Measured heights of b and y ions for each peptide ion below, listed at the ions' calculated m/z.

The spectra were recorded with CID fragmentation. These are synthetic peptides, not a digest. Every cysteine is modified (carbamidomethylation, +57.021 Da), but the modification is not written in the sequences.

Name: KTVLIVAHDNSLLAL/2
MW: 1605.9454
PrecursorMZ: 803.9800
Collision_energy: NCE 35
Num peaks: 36
230.150 1 b2+
316.223 1 y3+
329.218 1 b3+
363.250 1 b7++
429.307 1 y4+
442.302 1 b4+
477.256 1 y9++
489.293 1 b9++
516.339 1 y5+
546.314 1 b10++
555.386 3 b5+
583.332 1 y11++
589.830 2 b11++
630.382 1 y6+
639.874 1 y12++
646.372 16 b12++
654.455 7 b6+
702.914 38 b13++
725.492 5 b7+
738.433 100 b14++
739.932 2 y14++
745.409 1 y7+
862.551 2 b8+
882.468 3 y8+
953.505 5 y9+
977.578 2 b9+
1052.573 3 y10+
1091.621 1 b10+
1165.658 1 y11+
1178.653 2 b11+
1278.742 1 y12+
1291.737 5 b12+
1377.810 1 y13+
1404.821 1 b13+
1475.858 1 b14+
1478.858 1 y14+

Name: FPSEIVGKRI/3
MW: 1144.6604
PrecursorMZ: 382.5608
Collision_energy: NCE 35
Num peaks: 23
132.102 1 y1+
208.653 1 y3++
237.163 1 y4++
245.128 4 b2+
286.698 1 y5++
288.203 1 y2+
332.160 1 b3+
343.240 5 y6++
407.761 1 y7++
416.298 1 y3+
451.277 30 y8++
461.203 1 b4+
473.319 4 y4+
499.803 100 y9++
507.790 1 b9++
572.388 1 y5+
574.287 2 b5+
673.356 1 b6+
685.472 1 y6+
730.377 1 b7+
814.515 1 y7+
858.472 1 b8+
901.547 1 y8+

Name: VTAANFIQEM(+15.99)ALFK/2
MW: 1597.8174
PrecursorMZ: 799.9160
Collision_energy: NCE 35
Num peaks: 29
272.160 1 b3+
294.181 21 y2+
343.198 7 b4+
407.265 11 y3+
457.241 8 b5+
478.302 18 y4+
498.265 2 y8++
571.799 1 y9++
604.309 17 b6+
625.338 19 y5+
628.821 7 y10++
664.339 10 y11++
699.858 35 y12++
717.393 17 b7+
750.382 11 y13++
754.380 41 y6+
845.452 11 b8+
882.439 100 y7+
974.494 8 b9+
995.523 99 y8+
1121.530 8 b10+
1142.591 48 y9+
1192.567 14 b11+
1256.634 49 y10+
1305.651 31 b12+
1327.672 13 y11+
1398.709 10 y12+
1452.719 20 b13+
1499.756 1 y13+

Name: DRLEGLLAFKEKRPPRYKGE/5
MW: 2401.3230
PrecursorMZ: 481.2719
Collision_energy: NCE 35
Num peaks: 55
136.571 1 b2++
148.060 1 y1+
167.092 1 y3++
193.113 1 b3++
205.082 1 y2+
218.119 1 y5+++
257.635 1 b4++
272.135 3 b2+
282.820 1 y7+++
286.145 1 b5++
334.854 1 y8+++
342.687 3 b6++
375.201 1 y6++
377.552 100 y9+++
381.889 1 b10+++
385.219 7 b3+
399.229 4 b7++
420.567 2 y10+++
423.727 2 y7++
424.903 1 b11+++
434.748 1 b8++
463.265 5 y11+++
467.601 1 b12+++
496.240 1 y4+
501.778 1 y8++
508.282 1 b9++
514.262 7 b4+
519.635 1 b13+++
551.986 1 b14+++
565.825 10 y9++
571.283 29 b5+
572.330 10 b10++
584.337 1 b15+++
611.356 6 y15+++
636.851 30 b11++
652.341 1 y5+
673.378 2 y17+++
684.367 44 b6+
694.394 8 y11++
700.898 1 b12++
711.072 1 y18+++
733.423 1 b18+++
749.394 1 y6+
752.431 1 b19+++
763.106 1 y19+++
767.928 3 y12++
797.452 6 b7+
803.447 1 y13++
827.475 1 b14++
846.447 1 y7+
859.989 1 y14++
868.489 2 b8+
1015.557 1 b9+
1035.584 1 b17++
1143.652 1 b10+

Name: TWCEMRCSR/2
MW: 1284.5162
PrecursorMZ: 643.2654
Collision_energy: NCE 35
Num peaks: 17
262.151 28 y2+
288.134 75 b2+
355.165 100 y5++
419.687 14 y6++
422.182 65 y3+
448.165 17 b3+
556.210 17 b8++
577.208 49 b4+
578.283 20 y4+
592.742 55 y8++
708.248 5 b5+
709.323 61 y5+
838.366 12 y6+
864.349 38 b6+
998.396 18 y7+
1024.380 18 b7+
1111.412 63 b8+